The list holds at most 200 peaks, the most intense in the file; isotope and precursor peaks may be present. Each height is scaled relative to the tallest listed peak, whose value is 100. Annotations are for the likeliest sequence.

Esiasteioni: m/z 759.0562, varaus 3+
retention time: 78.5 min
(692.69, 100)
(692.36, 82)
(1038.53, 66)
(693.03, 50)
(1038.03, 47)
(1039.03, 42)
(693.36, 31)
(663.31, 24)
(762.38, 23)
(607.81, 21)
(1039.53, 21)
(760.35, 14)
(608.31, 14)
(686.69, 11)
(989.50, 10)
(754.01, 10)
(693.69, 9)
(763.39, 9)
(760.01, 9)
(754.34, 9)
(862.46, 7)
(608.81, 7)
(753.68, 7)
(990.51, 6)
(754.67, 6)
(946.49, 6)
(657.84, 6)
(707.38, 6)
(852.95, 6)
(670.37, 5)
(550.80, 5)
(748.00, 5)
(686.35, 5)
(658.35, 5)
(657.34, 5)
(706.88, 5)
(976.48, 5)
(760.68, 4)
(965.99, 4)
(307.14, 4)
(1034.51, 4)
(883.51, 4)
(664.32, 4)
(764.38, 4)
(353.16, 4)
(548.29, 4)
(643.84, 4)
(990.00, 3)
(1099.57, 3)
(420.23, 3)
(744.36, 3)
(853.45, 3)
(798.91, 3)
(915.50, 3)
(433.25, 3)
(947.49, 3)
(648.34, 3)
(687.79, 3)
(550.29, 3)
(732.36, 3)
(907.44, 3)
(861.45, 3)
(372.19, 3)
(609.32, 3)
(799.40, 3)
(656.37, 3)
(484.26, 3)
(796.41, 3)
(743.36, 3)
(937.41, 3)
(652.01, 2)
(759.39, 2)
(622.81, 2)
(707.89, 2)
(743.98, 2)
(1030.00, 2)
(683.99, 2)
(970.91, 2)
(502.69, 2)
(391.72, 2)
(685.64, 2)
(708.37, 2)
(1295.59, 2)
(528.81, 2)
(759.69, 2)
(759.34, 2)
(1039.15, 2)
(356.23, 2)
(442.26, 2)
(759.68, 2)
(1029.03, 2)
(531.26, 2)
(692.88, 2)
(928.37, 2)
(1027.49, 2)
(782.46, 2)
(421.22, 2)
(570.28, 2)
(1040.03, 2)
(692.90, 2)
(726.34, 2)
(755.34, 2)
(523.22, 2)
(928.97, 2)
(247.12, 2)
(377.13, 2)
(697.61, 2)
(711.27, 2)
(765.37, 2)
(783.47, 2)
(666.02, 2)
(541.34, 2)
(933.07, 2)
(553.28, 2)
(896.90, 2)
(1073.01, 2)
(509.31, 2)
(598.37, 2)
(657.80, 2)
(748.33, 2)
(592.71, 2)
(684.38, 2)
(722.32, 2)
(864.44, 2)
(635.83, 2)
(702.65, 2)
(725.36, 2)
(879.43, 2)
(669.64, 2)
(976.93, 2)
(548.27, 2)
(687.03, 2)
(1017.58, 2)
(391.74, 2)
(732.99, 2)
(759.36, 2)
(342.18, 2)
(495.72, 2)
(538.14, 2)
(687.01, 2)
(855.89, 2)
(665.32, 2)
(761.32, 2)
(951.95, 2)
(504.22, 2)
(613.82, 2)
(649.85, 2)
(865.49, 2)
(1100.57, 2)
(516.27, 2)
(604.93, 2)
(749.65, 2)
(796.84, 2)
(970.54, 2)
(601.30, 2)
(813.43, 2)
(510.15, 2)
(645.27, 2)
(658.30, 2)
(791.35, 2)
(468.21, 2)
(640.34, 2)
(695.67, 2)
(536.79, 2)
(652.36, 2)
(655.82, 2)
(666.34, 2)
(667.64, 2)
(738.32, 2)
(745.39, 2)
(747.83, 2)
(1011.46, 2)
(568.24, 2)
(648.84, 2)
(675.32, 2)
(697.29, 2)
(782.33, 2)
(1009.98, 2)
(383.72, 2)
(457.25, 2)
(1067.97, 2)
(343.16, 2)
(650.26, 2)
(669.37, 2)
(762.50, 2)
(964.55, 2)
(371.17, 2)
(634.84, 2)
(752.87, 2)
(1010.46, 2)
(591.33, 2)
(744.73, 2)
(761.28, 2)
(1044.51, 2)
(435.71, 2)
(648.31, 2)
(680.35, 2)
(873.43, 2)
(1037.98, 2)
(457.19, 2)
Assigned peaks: 307.14 y2, 420.23 y3, 548.29 y4, 663.31 y5, 762.38 y6, 861.45 y7, 976.48 y8, 796.41 y13^2, 852.95 y14^2, 989.50 y16^2, 1038.03 y17^2, 692.36 y17^3, 684.38 b6, 864.44 b15^2, 531.26 y4-17, 744.36 y6-18, 1029.03 y17-18^2, 553.28 b5-18, 964.55 b8-18, 656.37 a6, 343.16 internal VDQ, 484.26 internal PSWL, 598.37 internal WLK[+57.0215]L, 669.37 internal PSWLK[+57.0215], 782.46 internal PSWLK[+57.0215]L, 664.32 y5+i, 665.32 y5+2i, 692.69 y17^3+i, 693.03 y17^3+2i, 693.36 y17^3+3i, 763.39 y6+i, 783.47 internal PSWLK[+57.0215]L+i, 853.45 y14^2+i, 990.00 y16^2+i, 990.51 y16^2+2i, 1038.53 y17^2+i, 1039.03 y17^2+2i, 1039.53 y17^2+3i
Proposed peptide: TVPSWLK[+57.0215]LTSEDVVDQIC[+57.0215]K
Conf.: leaning, 65%
Also possible: TVPSWLKLTSE[+57.0215]DVVDQIC[+57.0215]K - doubtful, 10%; another sequence or form - doubtful, 25%
The doubt is over which residue is modified.
Neutral mass: 2274.147 Da

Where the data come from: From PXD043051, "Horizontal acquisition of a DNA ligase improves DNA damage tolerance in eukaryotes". Taxonomy: Adineta vaga. Recorded for this sample: material: whole animal soluble protein extract. Proteins were proteolysed with trypsin. Recorded on timsTOF Pro.